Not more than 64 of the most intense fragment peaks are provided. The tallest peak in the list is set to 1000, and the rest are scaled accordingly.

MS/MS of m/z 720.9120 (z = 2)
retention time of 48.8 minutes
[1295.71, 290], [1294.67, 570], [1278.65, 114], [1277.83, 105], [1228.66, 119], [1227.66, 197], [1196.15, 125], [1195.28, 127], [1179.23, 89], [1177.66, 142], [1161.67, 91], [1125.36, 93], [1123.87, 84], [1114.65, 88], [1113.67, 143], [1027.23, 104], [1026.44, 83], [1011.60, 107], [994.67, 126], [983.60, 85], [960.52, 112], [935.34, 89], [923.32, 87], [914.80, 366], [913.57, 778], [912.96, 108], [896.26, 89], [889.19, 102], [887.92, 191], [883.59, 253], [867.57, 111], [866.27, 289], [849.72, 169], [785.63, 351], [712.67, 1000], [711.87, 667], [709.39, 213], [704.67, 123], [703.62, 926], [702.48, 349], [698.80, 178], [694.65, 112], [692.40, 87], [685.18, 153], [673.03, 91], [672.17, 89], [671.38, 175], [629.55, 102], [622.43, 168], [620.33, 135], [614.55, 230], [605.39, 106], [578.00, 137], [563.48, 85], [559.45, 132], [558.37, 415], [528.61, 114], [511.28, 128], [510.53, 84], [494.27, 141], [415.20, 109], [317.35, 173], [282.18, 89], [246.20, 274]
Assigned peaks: 246.20 y2; 317.35 y3; 558.37 y5; 671.38 y6; 785.63 y7; 913.57 y8; 1113.67 y10; 1227.66 y11; 614.55 y11²⁺; 415.20 b4; 883.59 b8; 1011.60 b9; 1294.67 b12; 511.28 b5-NH3; 1177.66 b11-H2O; 711.87 prec-H2O²⁺; 559.45 y5+i; 1114.65 y10+i; 1228.66 y11+i; 1295.71 b12+i
Plausible peptides:
1. VNNSLQNIQLAVK, probability 99%
Precursor mass error: -0.1 ppm; Backbone bonds with an ion: 11 of 12; Protein match: Small GTP-binding protein domain-containing protein (SAMN02745229_01126, A0A1M5WR18); Species: Butyrivibrio fibrisolvens; Order taken from the database: V1-N2

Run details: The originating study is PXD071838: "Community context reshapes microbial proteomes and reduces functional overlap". Digestion protease: trypsin. Frag. method: CID. Fragment masses are of low resolution, good to about 0.5 m/z.